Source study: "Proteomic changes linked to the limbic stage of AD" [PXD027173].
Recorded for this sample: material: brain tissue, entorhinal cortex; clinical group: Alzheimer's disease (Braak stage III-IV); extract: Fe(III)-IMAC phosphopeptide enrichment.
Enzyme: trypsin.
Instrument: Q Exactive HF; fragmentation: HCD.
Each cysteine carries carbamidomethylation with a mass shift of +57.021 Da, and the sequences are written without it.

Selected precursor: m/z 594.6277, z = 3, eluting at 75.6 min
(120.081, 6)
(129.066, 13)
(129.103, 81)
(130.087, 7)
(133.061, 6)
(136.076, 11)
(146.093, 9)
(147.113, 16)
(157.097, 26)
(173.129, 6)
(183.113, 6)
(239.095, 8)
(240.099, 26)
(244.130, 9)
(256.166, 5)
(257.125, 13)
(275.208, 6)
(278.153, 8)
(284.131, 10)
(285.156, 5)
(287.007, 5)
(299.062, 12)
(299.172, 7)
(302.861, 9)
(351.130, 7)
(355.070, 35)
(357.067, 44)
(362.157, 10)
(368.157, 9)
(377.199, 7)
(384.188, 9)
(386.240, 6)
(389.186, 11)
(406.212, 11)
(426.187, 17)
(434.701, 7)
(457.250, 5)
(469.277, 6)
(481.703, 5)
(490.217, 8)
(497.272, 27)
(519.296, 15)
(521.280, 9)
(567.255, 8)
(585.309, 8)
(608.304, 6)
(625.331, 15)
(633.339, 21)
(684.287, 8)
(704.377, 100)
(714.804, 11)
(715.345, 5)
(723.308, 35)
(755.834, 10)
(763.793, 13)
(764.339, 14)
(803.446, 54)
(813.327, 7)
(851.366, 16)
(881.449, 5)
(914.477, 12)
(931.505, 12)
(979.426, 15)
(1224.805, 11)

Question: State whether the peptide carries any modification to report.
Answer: Modified: yes (phosphorylation on S3).

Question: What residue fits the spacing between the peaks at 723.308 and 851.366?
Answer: The difference is 128.058, which corresponds to glutamine (Q), residue mass 128.059.

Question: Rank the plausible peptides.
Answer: KDS[+79.9663]AIQQQVANLQMK
Est. probability: 0.99
Lower-ranked matches: none found

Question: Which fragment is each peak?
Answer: 129.103 [y1-H2O], 130.087 [y1-NH3], 147.113 [y1], 244.130 [b2], 257.125 [int(QQ)], 278.153 [y2], 285.156 [int(VAN)], 299.172 [int(QVA)], 362.157 [b6^2+], 377.199 [b7-H3PO4^2+], 384.188 [b4-H3PO4], 389.186 [y3-NH3], 406.212 [y3], 426.187 [b7^2+], 481.703 [b8-NH3^2+], 490.217 [b8^2+], 497.272 [b5-H3PO4], 519.296 [y4], 625.331 [b6-H3PO4], 633.339 [y5], 704.377 [y6], 723.308 [b6], 803.446 [y7], 851.366 [b7], 881.449 [b8-H3PO4], 914.477 [y8-NH3], 931.505 [y8], 979.426 [b8]

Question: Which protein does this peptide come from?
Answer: Cytoplasmic dynein 1 heavy chain 1 (DYNC1H1, Q14204), residues 1228 to 1242.